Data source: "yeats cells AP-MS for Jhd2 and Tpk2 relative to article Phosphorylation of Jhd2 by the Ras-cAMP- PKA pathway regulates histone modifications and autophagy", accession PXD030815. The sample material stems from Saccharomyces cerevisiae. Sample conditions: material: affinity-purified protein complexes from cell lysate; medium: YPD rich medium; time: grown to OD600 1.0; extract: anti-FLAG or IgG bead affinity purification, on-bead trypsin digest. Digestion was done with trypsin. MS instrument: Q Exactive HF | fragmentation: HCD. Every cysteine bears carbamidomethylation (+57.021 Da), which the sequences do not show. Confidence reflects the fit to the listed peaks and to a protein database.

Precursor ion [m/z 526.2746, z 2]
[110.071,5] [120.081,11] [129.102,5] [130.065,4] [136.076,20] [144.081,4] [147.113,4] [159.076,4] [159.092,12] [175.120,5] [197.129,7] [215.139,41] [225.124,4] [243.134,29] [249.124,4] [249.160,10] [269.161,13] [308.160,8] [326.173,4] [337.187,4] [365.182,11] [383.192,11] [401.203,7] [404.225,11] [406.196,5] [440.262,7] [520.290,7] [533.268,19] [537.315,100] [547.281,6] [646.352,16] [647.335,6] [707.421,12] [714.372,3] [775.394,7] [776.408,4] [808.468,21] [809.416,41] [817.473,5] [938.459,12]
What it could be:
  IEYLEATGR | 99%
Modifications: none
Elemental formula: C46H74N12O16
Precursor mass error: +0.1 ppm
Matched intensity: 40%
Cleavages seen: 6 of 8
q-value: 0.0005
Protein match: Aconitate hydratase, mitochondrial (ACO1, P19414)
Position in protein: 300-308
Observed mass: 1050.535 Da
Cleavage: one end was not made by the enzyme
Residues whose order the peaks leave open: A6-G8
Explained peaks:
- immonium Y, 136.076
- y1, 175.120
- a2, 215.139
- b2-H2O, 225.124
- b2, 243.134
- y4, 404.225
- b3, 406.196
- y5, 533.268
- y6, 646.352
- y7, 809.416
- y8, 938.459